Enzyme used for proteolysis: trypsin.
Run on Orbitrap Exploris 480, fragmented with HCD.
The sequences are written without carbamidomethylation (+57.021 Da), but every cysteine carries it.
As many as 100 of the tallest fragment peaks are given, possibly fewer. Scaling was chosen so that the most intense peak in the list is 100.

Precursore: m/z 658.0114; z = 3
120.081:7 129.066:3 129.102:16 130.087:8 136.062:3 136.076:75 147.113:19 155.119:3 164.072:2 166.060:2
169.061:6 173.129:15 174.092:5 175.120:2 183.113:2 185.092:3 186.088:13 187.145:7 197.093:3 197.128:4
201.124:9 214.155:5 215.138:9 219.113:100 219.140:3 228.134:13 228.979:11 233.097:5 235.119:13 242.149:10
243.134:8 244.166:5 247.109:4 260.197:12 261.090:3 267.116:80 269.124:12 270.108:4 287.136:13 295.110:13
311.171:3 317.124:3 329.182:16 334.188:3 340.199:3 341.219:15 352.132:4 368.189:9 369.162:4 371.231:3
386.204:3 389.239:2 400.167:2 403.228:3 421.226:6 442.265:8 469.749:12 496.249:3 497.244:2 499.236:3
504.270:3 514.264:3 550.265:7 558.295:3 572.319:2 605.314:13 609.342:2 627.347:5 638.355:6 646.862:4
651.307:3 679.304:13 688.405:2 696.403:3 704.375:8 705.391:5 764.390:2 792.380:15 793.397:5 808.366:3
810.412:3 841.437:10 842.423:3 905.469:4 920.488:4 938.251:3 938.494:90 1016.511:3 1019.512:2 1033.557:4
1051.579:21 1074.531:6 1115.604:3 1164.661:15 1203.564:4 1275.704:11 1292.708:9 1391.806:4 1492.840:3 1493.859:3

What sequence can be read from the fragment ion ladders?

Precursor (3+) at m/z 658.0114: neutral mass 1971.012 Da.

Start at 19.018 (water plus a proton) and follow the y series from the C-terminus:
y1 147.113: +128.095 = K
y2 260.197: +113.084 = L/I
y3 389.239: +129.042 = E
y4 504.270: +115.031 = D
y5 605.314: +101.044 = T
y6 704.375: +99.061 = V
y7 841.437: +137.062 = H
y8 938.494: +97.057 = P
y9 1051.579: +113.085 = L/I
y10 1164.661: +113.082 = L/I
y11 1292.708: +128.047 = Q
y13 1492.840: +200.132 = a gap that may be L/I + S, or T + V (this step gives no order)
The gap from the last y ion to the whole peptide (MH+) is 479.18, which corresponds to residues not identified by this step

b-ion series, N-terminus onward, starting at 1.007 (a proton):
b2 295.110: +294.103 = a gap that may be F + M(+15.99), or M + Y (this step gives no order)
b3 352.132: +57.022 = G
b? 808.366: +456.234 = residues not identified by this step

Given the precursor mass, the b ion at 352.132 and the y ion at 1492.840 break bonds that are 128.05 apart: Q

These singly charged ions give only part of the sequence: <gap 294.103>GQ<gap 200.132>QLLPHVTDELK. L stands for leucine or isoleucine, which have the same mass.

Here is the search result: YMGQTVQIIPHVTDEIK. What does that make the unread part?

YM accounts for the 294.103 gap (calc. 294.104).
TV accounts for the 200.132 gap (calc. 200.116).
The whole peptide comes to 1971.014 Da, against 1971.012 measured.

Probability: 99%
Ions assigned: 129.102 y1-H2O, 130.087 y1-NH3, 136.076 imm Y, 147.113 y1, 173.129 TV-CO internal, 183.113 TV-H2O internal, 186.088 GQ internal, 201.124 TV internal, 214.155 QI-CO internal, 215.138 EI-CO internal, 228.134 VQ internal, 235.119 PH internal, 242.149 QI internal, 243.134 EI internal, 260.197 y2, 267.116 a2, 269.124 GQT-H2O internal, 287.136 GQT internal, 295.110 b2, 311.171 QTV-H2O internal, 329.182 QTV internal, 334.188 PHV internal, 341.219 VQI internal, 352.132 b3, 371.231 y3-H2O, 386.204 GQTV internal, 389.239 y3, 421.226 y7^2+, 442.265 TVQI internal, 469.749 y8^2+, 504.270 y4, 550.265 PHVTD internal, 605.314 y5, 638.355 y11-NH3^2+, 646.862 y11^2+, 679.304 PHVTDE internal, 696.403 y12^2+, 704.375 y6, 808.366 b7, 841.437 y7, 920.488 y8-H2O, 938.494 y8, 1016.511 b9-H2O, 1033.557 y9-H2O, 1051.579 y9, 1164.661 y10, 1275.704 y11-NH3, 1292.708 y11, 1391.806 y12, 1492.840 y13